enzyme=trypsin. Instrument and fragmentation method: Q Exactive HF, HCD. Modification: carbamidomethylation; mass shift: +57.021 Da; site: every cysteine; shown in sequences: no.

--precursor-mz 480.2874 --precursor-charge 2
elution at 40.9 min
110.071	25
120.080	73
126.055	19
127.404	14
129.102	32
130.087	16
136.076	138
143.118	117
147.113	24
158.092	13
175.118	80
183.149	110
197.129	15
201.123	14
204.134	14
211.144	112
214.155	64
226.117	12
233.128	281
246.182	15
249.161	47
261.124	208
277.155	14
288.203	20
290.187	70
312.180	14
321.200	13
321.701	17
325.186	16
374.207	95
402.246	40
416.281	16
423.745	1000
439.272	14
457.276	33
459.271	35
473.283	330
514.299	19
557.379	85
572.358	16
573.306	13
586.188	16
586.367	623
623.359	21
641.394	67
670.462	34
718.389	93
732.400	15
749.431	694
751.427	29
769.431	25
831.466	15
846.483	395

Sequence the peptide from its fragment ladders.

The neutral mass of the precursor (m/z 480.2874, 2+) is 958.560 Da.

With water plus a proton (19.018) as the starting point, the y ladder from the C-terminus reads:
y1 175.118: +156.100 = R
y2 288.203: +113.085 = L/I
y3 402.246: +114.043 = N
y4 473.283: +71.037 = A
y5 586.367: +113.084 = L/I
y6 749.431: +163.064 = Y
y7 846.483: +97.052 = P
Mass difference, last y ion to MH+: 113.08 = L/I

b series, read from the N-terminus, beginning at a proton (1.007):
b2 211.144: +210.137 = a gap consistent with L/I + P
b3 374.207: +163.063 = Y

IPYLANLR, calculated mass 958.560 Da, is the peptide that was matched. The steps do not tell L from I, so the letters chosen there are not shown by the ladders.

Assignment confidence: 99%
Fragment annotation:
y7++	423.745
y6	749.431
y5	586.367
y7	846.483
y4	473.283
int PY-CO	233.128
int PY	261.124
Imm-Y	136.076
b2	211.144
a2	183.149
b3	374.207
y1	175.118
int YL-CO	249.161
y3	402.246
y2	288.203
y6-NH3	732.400
int YL	277.155
y1-NH3	158.092